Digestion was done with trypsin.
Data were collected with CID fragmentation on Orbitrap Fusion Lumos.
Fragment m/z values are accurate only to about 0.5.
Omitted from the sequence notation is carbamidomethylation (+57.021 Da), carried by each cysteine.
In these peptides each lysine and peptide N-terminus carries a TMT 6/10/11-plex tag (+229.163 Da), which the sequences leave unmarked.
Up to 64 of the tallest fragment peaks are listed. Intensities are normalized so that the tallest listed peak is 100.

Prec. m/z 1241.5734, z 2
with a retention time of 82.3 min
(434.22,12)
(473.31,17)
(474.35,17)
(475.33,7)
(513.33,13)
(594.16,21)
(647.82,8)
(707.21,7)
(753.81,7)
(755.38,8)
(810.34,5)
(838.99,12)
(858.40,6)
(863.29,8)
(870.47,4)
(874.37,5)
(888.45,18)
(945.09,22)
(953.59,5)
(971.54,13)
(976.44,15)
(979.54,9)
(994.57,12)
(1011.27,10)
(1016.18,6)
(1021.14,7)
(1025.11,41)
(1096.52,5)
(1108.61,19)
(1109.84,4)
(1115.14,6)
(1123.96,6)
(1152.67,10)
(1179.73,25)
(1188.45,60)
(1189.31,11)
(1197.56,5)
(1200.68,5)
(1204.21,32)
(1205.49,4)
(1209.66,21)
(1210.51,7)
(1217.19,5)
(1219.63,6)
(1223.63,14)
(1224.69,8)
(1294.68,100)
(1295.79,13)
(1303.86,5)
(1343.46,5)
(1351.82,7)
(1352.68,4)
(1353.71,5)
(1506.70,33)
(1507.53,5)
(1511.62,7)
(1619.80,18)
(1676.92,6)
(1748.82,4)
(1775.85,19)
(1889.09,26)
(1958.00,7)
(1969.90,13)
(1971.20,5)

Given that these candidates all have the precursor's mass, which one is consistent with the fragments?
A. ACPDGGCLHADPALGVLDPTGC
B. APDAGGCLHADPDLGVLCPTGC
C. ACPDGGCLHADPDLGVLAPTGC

B, that is, APDAGGCLHADPDLGVLCPTGC. Matches (b and y ions) = 6 for A, 29 for B and 6 for C.

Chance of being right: 99%
Ion assignments: y4 at 434.22; y5 at 594.16; y6 at 707.21; y8 at 863.29; y9 at 976.44; y11 at 1188.45; y14 at 1511.62; y19 at 1969.90; b3 at 513.33; b7 at 858.40; b8 at 971.54; b9 at 1108.61; b10 at 1179.73; b11 at 1294.68; b11++ at 647.82; b13 at 1506.70; b14 at 1619.80; b15 at 1676.92; b15++ at 838.99; b16 at 1775.85; b16++ at 888.45; b17 at 1889.09; b17++ at 945.09; b18++ at 1025.11; b21++ at 1152.67; b8-H2O at 953.59; y11 isotope at 1189.31; b11 isotope at 1295.79; b13 isotope at 1507.53